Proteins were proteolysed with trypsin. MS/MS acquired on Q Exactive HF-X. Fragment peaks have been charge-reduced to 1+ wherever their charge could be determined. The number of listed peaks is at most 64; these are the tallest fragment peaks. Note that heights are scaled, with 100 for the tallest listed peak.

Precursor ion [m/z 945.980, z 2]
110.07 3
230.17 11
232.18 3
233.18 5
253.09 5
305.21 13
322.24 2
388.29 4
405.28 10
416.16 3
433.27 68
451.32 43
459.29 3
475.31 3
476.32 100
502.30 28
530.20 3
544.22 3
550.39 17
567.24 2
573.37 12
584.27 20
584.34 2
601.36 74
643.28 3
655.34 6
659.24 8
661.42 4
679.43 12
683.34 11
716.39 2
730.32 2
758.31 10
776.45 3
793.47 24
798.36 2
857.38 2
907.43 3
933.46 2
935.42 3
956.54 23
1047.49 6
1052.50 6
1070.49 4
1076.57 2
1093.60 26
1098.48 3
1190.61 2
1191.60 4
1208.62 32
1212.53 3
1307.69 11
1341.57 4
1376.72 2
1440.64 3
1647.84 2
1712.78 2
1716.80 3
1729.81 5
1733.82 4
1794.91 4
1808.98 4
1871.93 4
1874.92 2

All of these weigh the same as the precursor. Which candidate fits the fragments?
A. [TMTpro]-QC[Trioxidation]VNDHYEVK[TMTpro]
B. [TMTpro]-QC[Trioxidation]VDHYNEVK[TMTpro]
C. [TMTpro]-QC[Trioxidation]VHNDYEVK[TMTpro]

Selected: B, [TMTpro]-QC[Trioxidation]VDHYNEVK[TMTpro]. Totals of matched b and y ions: 11 for A, 17 for B and 11 for C.

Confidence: high
Marked peaks: {"110.07": "H immonium", "253.09": "internal DH", "305.21": "whole tag", "405.28": "a1", "416.16": "internal DHY", "433.27": "b1", "451.32": "y1", "530.20": "internal DHYN", "544.22": "internal HYNE", "550.39": "y2", "567.24": "b2-NH3", "584.27": "b2", "655.34": "a3", "661.42": "y3-H2O", "679.43": "y3", "683.34": "b3", "776.45": "y4-NH3", "793.47": "y4", "798.36": "b4", "907.43": "a5", "935.42": "b5", "956.54": "y5", "1070.49": "a6", "1076.57": "y6-NH3", "1093.60": "y6", "1098.48": "b6", "1190.61": "y7-H2O", "1191.60": "y7-NH3", "1208.62": "y7", "1212.53": "b7", "1307.69": "y8", "1341.57": "b8", "1440.64": "b9"}